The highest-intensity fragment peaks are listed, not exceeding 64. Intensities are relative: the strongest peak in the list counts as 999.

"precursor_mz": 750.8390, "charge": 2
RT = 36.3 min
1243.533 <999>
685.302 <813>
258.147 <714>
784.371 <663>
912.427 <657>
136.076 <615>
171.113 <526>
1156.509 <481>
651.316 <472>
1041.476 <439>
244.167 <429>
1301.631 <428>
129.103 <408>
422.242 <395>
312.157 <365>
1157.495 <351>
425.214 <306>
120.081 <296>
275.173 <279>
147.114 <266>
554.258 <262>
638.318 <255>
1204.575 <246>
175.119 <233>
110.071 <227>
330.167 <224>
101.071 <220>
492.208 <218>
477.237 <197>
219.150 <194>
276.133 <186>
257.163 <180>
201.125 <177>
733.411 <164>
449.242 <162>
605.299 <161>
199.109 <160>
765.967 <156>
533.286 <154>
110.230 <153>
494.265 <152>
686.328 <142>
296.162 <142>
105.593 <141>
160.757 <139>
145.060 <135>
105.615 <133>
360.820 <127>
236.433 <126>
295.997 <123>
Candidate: SGLSDEQVMEYSR, secure, 99%
Elemental formula: C61H97N17O25S | Calculated monoisotopic mass: 1499.6562 Da | Precursor mass error: +4.8 ppm | Intensity explained: 48% | Cleavages seen: 10 of 12 | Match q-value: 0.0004 | Organism: Saccharomyces cerevisiae | Cleavage: one end was not made by the enzyme
Fragment assignments:
1243.533 <999> (y10)
685.302 <813> (y5)
258.147 <714> (b3)
784.371 <663> (y6)
912.427 <657> (y7)
136.076 <615> (immonium Y)
171.113 <526> (internal GL)
1156.509 <481> (y9)
651.316 <472> (?)
1041.476 <439> (y8)
244.167 <429> (?)
1301.631 <428> (?)
129.103 <408> (?)
422.242 <395> (?)
312.157 <365> (?)
1157.495 <351> (?)
425.214 <306> (y3)
120.081 <296> (?)
275.173 <279> (?)
147.114 <266> (?)
554.258 <262> (y4)
638.318 <255> (?)
1204.575 <246> (?)
175.119 <233> (y1)
110.071 <227> (?)
330.167 <224> (?)
101.071 <220> (immonium Q)
492.208 <218> (?)
477.237 <197> (?)
219.150 <194> (?)
276.133 <186> (?)
257.163 <180> (?)
201.125 <177> (internal LS)
733.411 <164> (?)
449.242 <162> (?)
605.299 <161> (?)
199.109 <160> (?)
765.967 <156> (?)
533.286 <154> (?)
110.230 <153> (?)
494.265 <152> (?)
686.328 <142> (?)
296.162 <142> (?)
105.593 <141> (?)
160.757 <139> (?)
145.060 <135> (b2)
105.615 <133> (?)
360.820 <127> (?)
236.433 <126> (?)
295.997 <123> (?)

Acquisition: The sample originates from Saccharomyces cerevisiae. Recorded for this sample: material: mitochondria; genotype: wild type; method: Orbitrap Exploris 480, DDA positive mode. Protein cleavage by trypsin. Fragmentation used: HCD.